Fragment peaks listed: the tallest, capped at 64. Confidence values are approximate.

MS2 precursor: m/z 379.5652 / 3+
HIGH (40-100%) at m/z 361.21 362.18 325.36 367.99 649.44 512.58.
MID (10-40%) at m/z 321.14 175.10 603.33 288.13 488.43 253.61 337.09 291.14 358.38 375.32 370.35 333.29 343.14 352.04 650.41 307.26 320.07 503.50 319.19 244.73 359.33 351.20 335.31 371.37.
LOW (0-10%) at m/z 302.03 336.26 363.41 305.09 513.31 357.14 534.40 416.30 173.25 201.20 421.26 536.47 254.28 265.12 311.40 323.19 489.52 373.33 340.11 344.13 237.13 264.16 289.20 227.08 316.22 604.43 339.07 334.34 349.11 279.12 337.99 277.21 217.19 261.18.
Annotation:
175.10 → y1
288.13 → y2
325.36 → b6²⁺
375.32 → y3
421.26 → b4
488.43 → y4
489.52 → y4 isotope
512.58 → y9²⁺
534.40 → b5
603.33 → y5
604.43 → y5 isotope
649.44 → b6
650.41 → b6 isotope
Leading candidate: IGHLLDISLR 0.99
Mods: none
Chemical formula: C51H89N15O14
Theoretical neutral mass: 1135.6713 Da
Error: +2.1 ppm
Explained intensity: 30%
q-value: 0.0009
Residues whose order the peaks leave open: G2-L4

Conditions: Organism of origin: Granulicella sp. Sample conditions: strain: WH15; genome: CP042596; material: cells (cytosolic protein extract); time: day 4 of growth; medium: PSYL5 medium. Proteolysis was carried out with trypsin. Instrument = LTQ Orbitrap Velos; fragmentation = CID. MS2 resolution: low (0.5 m/z tolerance).